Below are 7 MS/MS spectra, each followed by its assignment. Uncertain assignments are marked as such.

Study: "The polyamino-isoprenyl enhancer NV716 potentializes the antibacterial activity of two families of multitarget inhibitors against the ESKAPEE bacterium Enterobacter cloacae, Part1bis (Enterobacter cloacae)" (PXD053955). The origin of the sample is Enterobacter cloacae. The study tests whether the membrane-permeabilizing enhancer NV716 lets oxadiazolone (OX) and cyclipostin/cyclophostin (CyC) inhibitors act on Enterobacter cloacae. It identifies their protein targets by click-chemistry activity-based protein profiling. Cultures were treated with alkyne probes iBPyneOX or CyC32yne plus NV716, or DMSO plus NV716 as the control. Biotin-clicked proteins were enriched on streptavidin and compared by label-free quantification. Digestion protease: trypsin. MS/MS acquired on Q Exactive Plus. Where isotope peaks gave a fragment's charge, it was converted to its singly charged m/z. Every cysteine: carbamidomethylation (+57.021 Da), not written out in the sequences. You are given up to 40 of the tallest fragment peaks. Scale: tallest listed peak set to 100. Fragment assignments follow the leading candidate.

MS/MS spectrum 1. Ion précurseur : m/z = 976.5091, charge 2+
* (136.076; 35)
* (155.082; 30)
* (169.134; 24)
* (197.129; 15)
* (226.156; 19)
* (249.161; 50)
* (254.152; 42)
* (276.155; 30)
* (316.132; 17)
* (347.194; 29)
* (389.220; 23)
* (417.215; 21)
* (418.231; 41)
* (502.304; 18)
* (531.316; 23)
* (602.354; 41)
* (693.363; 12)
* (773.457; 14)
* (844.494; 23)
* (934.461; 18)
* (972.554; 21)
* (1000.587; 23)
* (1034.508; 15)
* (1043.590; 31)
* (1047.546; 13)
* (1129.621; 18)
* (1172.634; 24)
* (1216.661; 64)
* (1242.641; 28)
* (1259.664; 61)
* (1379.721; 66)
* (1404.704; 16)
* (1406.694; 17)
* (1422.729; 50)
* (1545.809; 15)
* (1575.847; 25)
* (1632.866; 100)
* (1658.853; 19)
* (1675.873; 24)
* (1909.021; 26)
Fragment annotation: 136.076 (imm. Y) | 155.082 (GP internal) | 169.134 (PV-CO internal) | 197.129 (PV internal) | 249.161 (a2) | 254.152 (GPV internal) | 276.155 (y2) | 347.194 (y3) | 417.215 (GPVY internal) | 418.231 (y4) | 531.316 (y5) | 602.354 (y6) | 693.363 (b6) | 773.457 (y7) | 844.494 (y8) | 972.554 (y9) | 1043.590 (y10) | 1172.634 (y11) | 1242.641 (y12-NH3) | 1259.664 (y12) | 1422.729 (y13) | 1658.853 (b16-H2O) | 1675.873 (y16)
Candidate peptides:
* YIGPVYSEAQAK(carb)ALAAEK	90%
PTMs: carbamylation on K12; Bond coverage: 13 of 17; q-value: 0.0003; Order taken from the database: Y1-I2, G3-V5, E17-K18

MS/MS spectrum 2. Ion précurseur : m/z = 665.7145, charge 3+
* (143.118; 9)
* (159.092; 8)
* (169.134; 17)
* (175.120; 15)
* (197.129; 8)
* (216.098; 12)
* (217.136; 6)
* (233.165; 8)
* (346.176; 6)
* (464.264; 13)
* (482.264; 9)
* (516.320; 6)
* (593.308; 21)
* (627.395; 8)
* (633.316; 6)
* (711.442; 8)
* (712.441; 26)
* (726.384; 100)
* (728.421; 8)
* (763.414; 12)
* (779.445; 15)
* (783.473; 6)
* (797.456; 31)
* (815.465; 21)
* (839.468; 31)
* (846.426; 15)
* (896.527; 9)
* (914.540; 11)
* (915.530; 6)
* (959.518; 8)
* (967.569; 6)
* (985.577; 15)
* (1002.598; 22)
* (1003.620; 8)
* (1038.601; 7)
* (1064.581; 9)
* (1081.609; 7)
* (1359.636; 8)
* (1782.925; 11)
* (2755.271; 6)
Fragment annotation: 346.176 (PFT internal) | 482.264 (y4) | 627.395 (b7) | 726.384 (y6) | 797.456 (b9-H2O) | 815.465 (b9) | 839.468 (y7) | 896.527 (b10-H2O) | 914.540 (b10) | 967.569 (b11-H2O) | 985.577 (b11) | 1064.581 (y9-NH3) | 1081.609 (y9)
Candidate peptides:
* KGAVASLTSVAK(carb)LPFTYAK	40%

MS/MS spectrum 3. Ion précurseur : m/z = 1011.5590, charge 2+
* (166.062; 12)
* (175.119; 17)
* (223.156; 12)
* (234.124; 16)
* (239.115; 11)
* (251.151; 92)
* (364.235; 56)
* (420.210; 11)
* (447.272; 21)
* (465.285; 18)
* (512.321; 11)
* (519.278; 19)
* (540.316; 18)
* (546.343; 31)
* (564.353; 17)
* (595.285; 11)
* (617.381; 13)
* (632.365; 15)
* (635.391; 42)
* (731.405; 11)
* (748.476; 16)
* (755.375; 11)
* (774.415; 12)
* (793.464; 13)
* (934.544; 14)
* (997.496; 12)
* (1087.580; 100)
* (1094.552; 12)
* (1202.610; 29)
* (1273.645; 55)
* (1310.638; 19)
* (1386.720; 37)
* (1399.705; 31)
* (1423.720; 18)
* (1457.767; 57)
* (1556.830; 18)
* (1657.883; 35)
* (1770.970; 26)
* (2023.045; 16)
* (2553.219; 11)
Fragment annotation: 223.156 (a2) | 251.151 (b2) | 364.235 (b3) | 420.210 (y4) | 447.272 (b4-H2O) | 465.285 (b4) | 519.278 (y5) | 546.343 (b5-H2O) | 564.353 (b5) | 617.381 (b6-H2O) | 632.365 (y6) | 635.391 (b6) | 748.476 (b7) | 934.544 (b9) | 1087.580 (y10) | 1202.610 (y11) | 1273.645 (y12) | 1386.720 (y13) | 1457.767 (y14) | 1556.830 (y15) | 1657.883 (y16) | 1770.970 (y17)
Candidate peptides:
* LHLTVAIADPTAWIVEGSK selected as M+1	99%
PTMs: none; Bond coverage: 11 of 18; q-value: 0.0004; Order taken from the database: L1-H2, P10-W13, E16-K19

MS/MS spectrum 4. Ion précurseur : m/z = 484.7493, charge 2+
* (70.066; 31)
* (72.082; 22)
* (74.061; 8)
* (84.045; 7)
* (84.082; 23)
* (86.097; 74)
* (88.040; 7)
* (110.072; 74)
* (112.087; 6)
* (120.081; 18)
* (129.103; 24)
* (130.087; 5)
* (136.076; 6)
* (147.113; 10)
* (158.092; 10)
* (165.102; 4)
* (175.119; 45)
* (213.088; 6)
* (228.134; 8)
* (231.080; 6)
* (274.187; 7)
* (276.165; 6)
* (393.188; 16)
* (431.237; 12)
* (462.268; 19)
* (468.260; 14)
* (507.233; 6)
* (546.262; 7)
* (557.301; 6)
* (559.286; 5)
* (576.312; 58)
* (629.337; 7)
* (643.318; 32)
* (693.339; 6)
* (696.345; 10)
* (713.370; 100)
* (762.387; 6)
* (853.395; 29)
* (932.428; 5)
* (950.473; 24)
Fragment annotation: 72.082 (imm. V) | 74.061 (imm. T) | 86.097 (imm. L/I) | 110.072 (imm. H) | 112.087 (imm. R-NH3) | 158.092 (y1-NH3) | 175.119 (y1) | 228.134 (a3) | 276.165 (y2) | 393.188 (b4) | 462.268 (y4) | 507.233 (b5) | 559.286 (y5-NH3) | 576.312 (y5) | 693.339 (b7) | 696.345 (y6-NH3) | 713.370 (y6)
Candidate peptides:
* (fo)-GGIHNSVTR	85%
PTMs: formylation on the N-terminus; Bond coverage: 5 of 8; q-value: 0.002; Order taken from the database: G1-I3, S6-V7

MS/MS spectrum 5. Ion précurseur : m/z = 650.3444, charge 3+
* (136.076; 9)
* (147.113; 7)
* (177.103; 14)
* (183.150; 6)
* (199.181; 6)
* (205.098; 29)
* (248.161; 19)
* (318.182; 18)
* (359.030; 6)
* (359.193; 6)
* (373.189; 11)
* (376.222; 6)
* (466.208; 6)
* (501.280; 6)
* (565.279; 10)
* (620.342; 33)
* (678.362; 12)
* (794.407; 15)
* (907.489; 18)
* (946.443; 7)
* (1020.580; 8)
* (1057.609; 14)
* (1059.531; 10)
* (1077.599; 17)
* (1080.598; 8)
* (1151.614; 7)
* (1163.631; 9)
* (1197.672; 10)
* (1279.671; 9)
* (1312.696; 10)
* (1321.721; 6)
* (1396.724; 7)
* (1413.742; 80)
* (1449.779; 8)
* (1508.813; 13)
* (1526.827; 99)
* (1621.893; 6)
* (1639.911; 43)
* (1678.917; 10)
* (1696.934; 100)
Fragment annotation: 205.098 (y3++) | 466.208 (y4) | 501.280 (y5-CH4SO) | 565.279 (y5) | 678.362 (y6) | 946.443 (b8) | 1059.531 (b9)
Candidate peptides:
* LSEFHQFGLPLLVGM(ox)SR selected as M+2	80%

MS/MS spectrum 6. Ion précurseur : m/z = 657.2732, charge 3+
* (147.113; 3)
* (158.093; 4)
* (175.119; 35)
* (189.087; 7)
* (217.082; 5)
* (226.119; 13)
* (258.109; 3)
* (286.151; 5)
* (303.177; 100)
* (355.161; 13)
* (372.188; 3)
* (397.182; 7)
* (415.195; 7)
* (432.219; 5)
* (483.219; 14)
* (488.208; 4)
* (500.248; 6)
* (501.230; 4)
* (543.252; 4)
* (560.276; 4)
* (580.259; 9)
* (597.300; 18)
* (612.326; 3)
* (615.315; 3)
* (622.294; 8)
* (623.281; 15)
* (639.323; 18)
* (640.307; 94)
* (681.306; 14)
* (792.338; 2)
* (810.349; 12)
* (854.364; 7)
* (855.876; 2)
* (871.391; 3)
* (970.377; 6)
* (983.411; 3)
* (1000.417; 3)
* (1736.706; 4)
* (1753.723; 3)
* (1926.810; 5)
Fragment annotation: 147.113 (y1) | 189.087 (a2) | 217.082 (b2) | 488.208 (b4) | 580.259 (y4) | 681.306 (y5) | 792.338 (y6-H2O) | 810.349 (y6) | 854.364 (b7-NH3) | 871.391 (b7) | 970.377 (y7) | 983.411 (b8-NH3) | 1736.706 (y13-NH3) | 1753.723 (y13)
Candidate peptides:
* SEDRPK(carb)DECETCCIK	90%
PTMs: carbamylation on K6; Bond coverage: 8 of 14; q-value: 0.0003; Order taken from the database: S1-E2, D3-R4, P5-D7, C12-I14

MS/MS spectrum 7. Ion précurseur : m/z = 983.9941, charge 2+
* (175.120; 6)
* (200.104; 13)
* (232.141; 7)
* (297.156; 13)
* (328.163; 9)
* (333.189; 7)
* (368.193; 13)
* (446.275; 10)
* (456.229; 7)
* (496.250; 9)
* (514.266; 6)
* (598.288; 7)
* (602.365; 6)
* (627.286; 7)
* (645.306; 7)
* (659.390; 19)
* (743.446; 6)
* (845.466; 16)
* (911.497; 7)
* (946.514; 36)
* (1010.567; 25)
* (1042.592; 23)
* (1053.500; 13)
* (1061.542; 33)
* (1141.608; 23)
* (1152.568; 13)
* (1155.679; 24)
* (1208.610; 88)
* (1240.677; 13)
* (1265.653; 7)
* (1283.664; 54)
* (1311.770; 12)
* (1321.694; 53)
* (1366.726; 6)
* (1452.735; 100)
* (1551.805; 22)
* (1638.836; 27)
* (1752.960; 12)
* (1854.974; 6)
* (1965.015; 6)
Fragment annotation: 175.120 (y1) | 200.104 (b3) | 232.141 (y2) | 328.163 (b4) | 333.189 (y3) | 446.275 (y4) | 496.250 (b6-H2O) | 514.266 (b6) | 602.365 (y6) | 645.306 (b7) | 659.390 (y7) | 845.466 (y8) | 946.514 (y9) | 1061.542 (y10) | 1208.610 (y11) | 1321.694 (y12) | 1452.735 (y13) | 1551.805 (y14) | 1638.836 (y15)
Candidate peptides:
* AGAQSVMIFDTWGGVLTGR selected as M+1	99%
PTMs: none; Bond coverage: 15 of 18; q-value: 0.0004; Order taken from the database: A1-A3, G14-V15